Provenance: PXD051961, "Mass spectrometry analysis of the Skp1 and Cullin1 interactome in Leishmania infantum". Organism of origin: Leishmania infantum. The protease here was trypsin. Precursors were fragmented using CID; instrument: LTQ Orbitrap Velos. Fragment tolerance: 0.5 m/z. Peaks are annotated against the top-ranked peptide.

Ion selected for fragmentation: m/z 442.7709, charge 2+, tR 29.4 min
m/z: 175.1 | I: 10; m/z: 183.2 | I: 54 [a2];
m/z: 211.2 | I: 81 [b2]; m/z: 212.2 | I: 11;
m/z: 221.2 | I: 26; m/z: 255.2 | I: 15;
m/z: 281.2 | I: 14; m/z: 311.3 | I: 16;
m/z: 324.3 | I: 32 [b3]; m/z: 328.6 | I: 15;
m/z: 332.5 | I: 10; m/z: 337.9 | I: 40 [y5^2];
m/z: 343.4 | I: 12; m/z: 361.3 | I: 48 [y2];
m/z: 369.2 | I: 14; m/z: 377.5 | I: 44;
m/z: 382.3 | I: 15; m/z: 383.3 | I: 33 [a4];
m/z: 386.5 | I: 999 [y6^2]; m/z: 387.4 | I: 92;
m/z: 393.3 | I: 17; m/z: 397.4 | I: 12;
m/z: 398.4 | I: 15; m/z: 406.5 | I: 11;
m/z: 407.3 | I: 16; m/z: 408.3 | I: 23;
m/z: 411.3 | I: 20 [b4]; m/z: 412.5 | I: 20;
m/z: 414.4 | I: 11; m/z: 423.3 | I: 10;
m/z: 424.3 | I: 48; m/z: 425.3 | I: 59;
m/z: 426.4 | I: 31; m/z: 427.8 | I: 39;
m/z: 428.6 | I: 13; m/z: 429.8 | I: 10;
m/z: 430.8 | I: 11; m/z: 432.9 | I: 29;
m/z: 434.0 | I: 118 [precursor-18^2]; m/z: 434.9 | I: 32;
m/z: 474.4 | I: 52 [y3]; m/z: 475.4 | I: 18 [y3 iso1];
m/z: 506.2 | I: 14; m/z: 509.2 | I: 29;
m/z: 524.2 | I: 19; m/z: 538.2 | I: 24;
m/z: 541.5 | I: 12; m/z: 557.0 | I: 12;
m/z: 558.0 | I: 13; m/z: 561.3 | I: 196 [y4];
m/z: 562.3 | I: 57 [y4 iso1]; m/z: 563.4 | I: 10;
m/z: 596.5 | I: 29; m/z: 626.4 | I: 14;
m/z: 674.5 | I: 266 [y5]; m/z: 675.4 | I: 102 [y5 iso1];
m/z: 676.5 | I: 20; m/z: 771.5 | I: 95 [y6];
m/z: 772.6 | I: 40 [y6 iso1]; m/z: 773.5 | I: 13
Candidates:
  LPLSLWR: very strong
Error: -0.8 ppm
Bonds covered: 5 of 6
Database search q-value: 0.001